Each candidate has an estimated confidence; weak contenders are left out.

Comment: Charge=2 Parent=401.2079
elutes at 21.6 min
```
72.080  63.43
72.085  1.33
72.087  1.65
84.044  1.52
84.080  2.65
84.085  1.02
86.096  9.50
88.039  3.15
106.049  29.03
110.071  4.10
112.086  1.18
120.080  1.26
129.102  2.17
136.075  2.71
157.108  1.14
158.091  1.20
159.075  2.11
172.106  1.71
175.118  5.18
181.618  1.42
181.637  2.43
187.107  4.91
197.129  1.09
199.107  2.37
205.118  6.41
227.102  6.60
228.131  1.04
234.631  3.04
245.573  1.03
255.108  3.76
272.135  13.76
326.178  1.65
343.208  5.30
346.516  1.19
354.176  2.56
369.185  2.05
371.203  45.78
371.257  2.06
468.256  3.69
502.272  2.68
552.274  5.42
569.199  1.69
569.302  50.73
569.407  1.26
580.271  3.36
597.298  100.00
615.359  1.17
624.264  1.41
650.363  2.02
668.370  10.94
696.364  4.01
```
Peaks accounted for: y1 = 106.049; y2 = 205.118; b2 = 272.135; b3 = 371.203; b4 = 468.256; b4(2+) = 234.631; b5 = 597.298; b6 = 696.364; y1-H2O = 88.039; y2-H2O = 187.107; b2-NH3 = 255.108; b3-NH3 = 354.176; b5-NH3 = 580.271; a3 = 343.208; a5 = 569.302; a6 = 668.370; int VP = 197.129; int PE-CO = 199.107; int PE = 227.102; imm(V) = 72.080; imm(E-H2O) = 84.044; imm(R-NH3) = 112.086
Leading candidate: RDVPEVS
Confidence: strong
Runners-up: nothing close
Mods: none
Theoretical neutral mass: 800.4028 Da
Precursor error: -2.0 ppm
Share of listed intensity explained: 85%
Bonds covered: 5 of 6
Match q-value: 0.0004
Taxon: Arabidopsis thaliana
Residues the ladder does not order: R1-D2

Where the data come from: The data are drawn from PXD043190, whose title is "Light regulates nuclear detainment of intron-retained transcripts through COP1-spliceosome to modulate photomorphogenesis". The sample under study is from Arabidopsis thaliana. Sample conditions: genotype: DCS2 overexpression (YFP tag); treatment: immunoprecipitation bait DCS2 (YFP tag). Enzymatic digestion was performed using trypsin. The measurements used Orbitrap Fusion as the mass spectrometer and HCD for fragmentation.